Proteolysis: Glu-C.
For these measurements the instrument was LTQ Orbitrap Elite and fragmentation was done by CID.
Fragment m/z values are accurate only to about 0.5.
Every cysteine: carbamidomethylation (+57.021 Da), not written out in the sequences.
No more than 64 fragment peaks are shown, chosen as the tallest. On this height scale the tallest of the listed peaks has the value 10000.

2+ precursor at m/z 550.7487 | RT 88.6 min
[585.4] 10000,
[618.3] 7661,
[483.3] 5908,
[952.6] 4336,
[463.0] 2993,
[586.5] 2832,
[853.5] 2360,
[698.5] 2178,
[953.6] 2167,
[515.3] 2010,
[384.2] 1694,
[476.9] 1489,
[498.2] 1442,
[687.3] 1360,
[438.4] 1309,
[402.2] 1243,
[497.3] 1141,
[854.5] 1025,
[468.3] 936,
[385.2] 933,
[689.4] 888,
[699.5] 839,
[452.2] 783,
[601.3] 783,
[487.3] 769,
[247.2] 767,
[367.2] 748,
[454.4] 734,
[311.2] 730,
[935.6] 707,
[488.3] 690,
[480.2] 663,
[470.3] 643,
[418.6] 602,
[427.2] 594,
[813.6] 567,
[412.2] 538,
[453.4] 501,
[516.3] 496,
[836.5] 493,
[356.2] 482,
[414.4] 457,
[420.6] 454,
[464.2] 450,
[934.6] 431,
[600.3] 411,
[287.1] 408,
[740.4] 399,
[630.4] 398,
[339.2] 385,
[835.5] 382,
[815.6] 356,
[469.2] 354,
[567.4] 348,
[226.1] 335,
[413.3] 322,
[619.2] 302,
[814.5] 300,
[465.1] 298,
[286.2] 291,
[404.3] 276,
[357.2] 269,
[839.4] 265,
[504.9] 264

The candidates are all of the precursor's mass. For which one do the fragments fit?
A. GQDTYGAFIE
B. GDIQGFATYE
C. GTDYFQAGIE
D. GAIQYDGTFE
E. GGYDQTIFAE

B, GDIQGFATYE. b and y ions matched: 3 for A, 11 for B, 1 for C, 2 for D and 1 for E.

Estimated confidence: 0.99
Peaks accounted for: 286.2 b3, 311.2 y2, 412.2 y3, 414.4 b4, 483.3 y4, 600.3 b6-H2O, 601.3 b6-NH3, 618.3 b6, 619.2 b6 isotope, 630.4 y5, 687.3 y6, 689.4 b7, 935.6 b9-H2O